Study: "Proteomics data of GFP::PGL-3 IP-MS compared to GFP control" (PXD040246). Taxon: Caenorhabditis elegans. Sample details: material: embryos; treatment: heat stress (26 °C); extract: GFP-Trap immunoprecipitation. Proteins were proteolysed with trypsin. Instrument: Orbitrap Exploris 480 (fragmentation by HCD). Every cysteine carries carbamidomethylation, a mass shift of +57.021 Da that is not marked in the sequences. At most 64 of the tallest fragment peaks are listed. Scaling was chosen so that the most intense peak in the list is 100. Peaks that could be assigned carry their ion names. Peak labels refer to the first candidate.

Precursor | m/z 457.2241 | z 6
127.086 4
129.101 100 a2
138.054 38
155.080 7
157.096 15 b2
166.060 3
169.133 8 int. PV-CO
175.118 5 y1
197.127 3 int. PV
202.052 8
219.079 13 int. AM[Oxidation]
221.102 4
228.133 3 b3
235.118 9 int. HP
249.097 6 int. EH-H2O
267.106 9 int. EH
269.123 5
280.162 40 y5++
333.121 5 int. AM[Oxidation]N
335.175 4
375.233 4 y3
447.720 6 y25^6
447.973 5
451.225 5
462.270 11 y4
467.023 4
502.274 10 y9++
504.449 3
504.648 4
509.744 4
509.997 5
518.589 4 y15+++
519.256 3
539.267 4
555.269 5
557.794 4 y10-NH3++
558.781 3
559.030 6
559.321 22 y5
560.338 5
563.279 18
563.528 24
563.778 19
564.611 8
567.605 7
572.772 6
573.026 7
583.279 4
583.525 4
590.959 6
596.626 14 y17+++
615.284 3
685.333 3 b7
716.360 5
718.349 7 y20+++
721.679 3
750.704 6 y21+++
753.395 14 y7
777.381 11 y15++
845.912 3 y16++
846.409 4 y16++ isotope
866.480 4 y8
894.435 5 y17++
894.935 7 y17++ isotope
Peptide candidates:
  GVAM[Oxidation]NPVEHPHGGGNHQHIGHPSTVR 99%
PTMs: oxidation on M4
Cleavages seen: 16 of 25
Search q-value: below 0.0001
Observed mass: 2737.301 Da